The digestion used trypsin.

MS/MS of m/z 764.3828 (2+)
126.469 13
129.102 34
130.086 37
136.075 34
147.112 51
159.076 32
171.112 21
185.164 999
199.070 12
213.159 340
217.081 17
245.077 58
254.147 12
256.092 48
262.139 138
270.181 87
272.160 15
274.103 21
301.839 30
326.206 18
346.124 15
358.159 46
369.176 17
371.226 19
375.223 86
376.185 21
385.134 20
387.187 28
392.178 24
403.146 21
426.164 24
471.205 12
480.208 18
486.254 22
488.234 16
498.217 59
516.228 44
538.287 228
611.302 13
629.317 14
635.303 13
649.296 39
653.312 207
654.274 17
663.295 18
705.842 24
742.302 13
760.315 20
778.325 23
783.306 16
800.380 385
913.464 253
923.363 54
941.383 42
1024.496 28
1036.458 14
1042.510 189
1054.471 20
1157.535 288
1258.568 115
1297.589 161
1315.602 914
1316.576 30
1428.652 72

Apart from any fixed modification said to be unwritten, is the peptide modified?
The answer is no.

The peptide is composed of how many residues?
It contains 13 residues.

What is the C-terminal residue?
That is lysine (K).

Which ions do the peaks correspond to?
y1-H2O (129.10), y1-NH3 (130.09), imm. Y (136.08), y1 (147.11), GT internal (159.08), LG internal (171.11), a2 (185.16), TD-H2O internal (199.07), b2 (213.16), TD internal (217.08), DE internal (245.08), LGT-H2O internal (254.15), GTD-H2O internal (256.09), y2 (262.14), b3 (270.18), LGT internal (272.16), GTD internal (274.10), TDE internal (346.12), DEL internal (358.16), b4 (371.23), y3 (375.22), LFD internal (376.19), LGTD internal (387.19), y6-NH3^2+ (392.18), GTDE internal (403.15), FDY internal (426.16), b5 (486.25), y4 (538.29), y5-H2O (635.30), y11-H2O^2+ (649.30), y5 (653.31), y12-H2O^2+ (705.84), y6 (800.38), y7 (913.46), y8-H2O (1024.50), y8 (1042.51), y9 (1157.54), y11-H2O (1297.59), y11 (1315.60)

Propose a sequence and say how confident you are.
* VLGTDELFDYLDK, 0.99

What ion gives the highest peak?
That's a2 at m/z 185.164, in other words the first 2 residues (VL), charge 1+, minus CO.

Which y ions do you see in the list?
y1, y2, y3, y4, y5, y6, y7, y8, y9 and y11.

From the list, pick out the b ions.
b2, b3, b4 and b5.

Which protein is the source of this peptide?
Casein kinase II subunit alpha (SMACR_02854, A0A8S8ZX55), residues 241 to 253.